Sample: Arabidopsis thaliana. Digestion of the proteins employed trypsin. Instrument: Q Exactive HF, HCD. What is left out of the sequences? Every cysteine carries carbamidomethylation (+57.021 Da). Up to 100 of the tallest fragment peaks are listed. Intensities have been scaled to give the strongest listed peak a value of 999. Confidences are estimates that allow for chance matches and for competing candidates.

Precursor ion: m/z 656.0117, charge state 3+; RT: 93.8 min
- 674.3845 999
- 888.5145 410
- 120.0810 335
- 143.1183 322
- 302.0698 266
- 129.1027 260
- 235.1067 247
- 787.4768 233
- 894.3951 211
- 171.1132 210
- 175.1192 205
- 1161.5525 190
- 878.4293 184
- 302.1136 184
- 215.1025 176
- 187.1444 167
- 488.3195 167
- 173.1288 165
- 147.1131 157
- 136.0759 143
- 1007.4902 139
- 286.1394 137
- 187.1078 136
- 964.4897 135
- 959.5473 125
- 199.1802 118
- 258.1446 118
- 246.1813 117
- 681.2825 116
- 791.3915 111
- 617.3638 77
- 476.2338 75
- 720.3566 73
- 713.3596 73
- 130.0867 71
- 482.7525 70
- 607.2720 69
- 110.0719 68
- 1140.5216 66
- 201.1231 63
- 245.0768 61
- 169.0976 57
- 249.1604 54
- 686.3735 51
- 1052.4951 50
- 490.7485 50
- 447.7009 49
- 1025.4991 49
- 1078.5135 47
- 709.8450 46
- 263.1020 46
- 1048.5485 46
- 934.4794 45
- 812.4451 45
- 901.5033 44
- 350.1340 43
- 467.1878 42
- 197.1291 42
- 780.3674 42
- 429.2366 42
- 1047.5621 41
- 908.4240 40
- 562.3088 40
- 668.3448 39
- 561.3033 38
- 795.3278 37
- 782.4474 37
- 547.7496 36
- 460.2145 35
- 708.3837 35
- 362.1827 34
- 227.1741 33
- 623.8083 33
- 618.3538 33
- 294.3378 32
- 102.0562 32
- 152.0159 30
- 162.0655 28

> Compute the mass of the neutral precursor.
First m/z − 1.00728, then × 3: 1965.013 Da.

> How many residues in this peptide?
18 residues long.

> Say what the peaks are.
y1 +R at 175.1192, y4 +TLV at 488.3195, y5 +E at 617.3638, y6 +G at 674.3845, y7 +L at 787.4768, y8 +T at 888.5145, y9 +A at 959.5473, b2 +VD at 215.1025, b6 at 681.2825, b8 +VN at 894.3951, b8^2+ at 447.7009, b9 +I at 1007.4902, b10 +A at 1078.5135, b11-18 at 1161.5525, a2 at 187.1078, int(DDVH) at 467.1878, E immonium at 102.0562, H immonium at 110.0719

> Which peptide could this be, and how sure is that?
1. VDDDVHVNIATLGETLVR | 99%